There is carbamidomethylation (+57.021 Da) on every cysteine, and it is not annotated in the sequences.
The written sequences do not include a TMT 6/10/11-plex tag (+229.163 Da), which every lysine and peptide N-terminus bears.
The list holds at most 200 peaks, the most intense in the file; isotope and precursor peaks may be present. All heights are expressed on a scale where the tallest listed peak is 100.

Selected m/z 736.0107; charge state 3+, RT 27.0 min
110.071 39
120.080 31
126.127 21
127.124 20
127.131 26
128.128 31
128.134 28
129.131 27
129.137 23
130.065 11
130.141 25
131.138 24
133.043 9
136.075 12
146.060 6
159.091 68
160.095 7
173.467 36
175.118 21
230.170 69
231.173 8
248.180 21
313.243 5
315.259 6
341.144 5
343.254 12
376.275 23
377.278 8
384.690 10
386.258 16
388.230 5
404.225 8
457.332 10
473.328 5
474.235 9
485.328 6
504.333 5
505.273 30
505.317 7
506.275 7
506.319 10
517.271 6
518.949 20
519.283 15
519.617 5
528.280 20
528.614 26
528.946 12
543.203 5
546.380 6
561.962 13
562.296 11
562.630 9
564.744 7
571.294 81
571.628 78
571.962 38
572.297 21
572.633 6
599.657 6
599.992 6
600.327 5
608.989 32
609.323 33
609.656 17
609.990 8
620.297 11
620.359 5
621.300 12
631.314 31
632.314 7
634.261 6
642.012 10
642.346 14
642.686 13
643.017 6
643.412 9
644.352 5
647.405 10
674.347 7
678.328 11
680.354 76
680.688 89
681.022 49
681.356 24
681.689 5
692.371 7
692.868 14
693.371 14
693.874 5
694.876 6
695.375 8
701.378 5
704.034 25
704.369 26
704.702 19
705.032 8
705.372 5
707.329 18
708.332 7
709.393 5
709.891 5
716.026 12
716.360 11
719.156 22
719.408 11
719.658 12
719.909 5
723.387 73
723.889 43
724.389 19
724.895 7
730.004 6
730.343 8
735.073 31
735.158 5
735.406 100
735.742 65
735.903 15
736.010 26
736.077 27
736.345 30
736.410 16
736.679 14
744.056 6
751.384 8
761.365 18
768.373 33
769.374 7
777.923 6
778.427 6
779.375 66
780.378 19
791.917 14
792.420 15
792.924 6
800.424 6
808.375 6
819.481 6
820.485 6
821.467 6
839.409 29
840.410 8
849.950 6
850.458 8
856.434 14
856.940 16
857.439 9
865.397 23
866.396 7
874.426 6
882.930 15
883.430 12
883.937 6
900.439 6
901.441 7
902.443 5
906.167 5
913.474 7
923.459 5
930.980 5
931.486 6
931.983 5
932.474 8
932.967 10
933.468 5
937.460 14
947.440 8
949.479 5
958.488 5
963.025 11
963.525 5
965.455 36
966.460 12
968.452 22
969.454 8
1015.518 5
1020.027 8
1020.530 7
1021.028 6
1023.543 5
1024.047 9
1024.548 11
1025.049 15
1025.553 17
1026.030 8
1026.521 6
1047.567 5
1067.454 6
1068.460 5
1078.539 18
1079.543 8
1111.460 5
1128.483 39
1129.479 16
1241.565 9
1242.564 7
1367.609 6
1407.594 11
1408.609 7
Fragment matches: y1 = 175.118 | y3 = 388.230 | y4 = 517.271 | y5 = 631.314 | y6 = 768.373 | y6++ = 384.690 | y7 = 839.409 | y8 = 968.452 | y9 = 1128.483 | y9++ = 564.744 | y10 = 1241.565 | b2 = 474.235 | b4 = 678.328 | b5 = 779.375 | b6 = 965.455 | b7 = 1078.539 | b9 = 1367.609 | y9-NH3 = 1111.460 | b5-H2O = 761.365 | b6-H2O = 947.440 | a5 = 751.384 | a6 = 937.460 | precursor-H2O+++ = 730.004 | precursor+++ = 736.010 | immonium H = 110.071 | immonium F = 120.080 | immonium C(cam) = 133.043 | immonium W = 159.091 | intact tag = 230.170 | tag reporter = 126.127 | tag reporter = 127.124 | tag reporter = 127.131 | tag reporter = 128.128 | tag reporter = 128.134 | tag reporter = 129.131 | tag reporter = 129.137 | tag reporter = 130.141 | tag reporter = 131.138 | immonium W isotope = 160.095 | intact tag isotope = 231.173 | y5 isotope = 632.314 | precursor-H2O+++ isotope = 730.343 | precursor+++ isotope = 736.345 | precursor+++ 2nd isotope = 736.679 | y6 isotope = 769.374 | b5 isotope = 780.378 | y7 isotope = 840.410 | b6 isotope = 966.460 | y8 isotope = 969.454 | b7 isotope = 1079.543 | y9 isotope = 1129.479 | y10 isotope = 1242.564
Hits:
  DEFGTWLCEAHNEVNR | high, 99%
Mods: only the fixed ones
Molecular formula: C92[13C]4H141N26[15N]O31S
Mass error: -0.4 ppm
Bonds covered: 12 of 15
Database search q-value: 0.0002
Protein: Sulfhydryl oxidase (CTHT_0048490, G0SB10)
Organism: Chaetomium thermophilum

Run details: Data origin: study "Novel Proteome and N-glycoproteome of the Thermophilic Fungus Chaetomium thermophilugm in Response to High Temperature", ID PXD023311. The origin of the sample is Thermochaetoides thermophila. Conditions of this sample: strain: CGMCC 3.17990; material: mycelium; medium: CCM medium; time: 3 days growth; temperature: 30, 50 and 55 °C mixed in one TMT set; fraction: 9. The sample was digested using trypsin. Acquisition: HCD on Q Exactive Plus.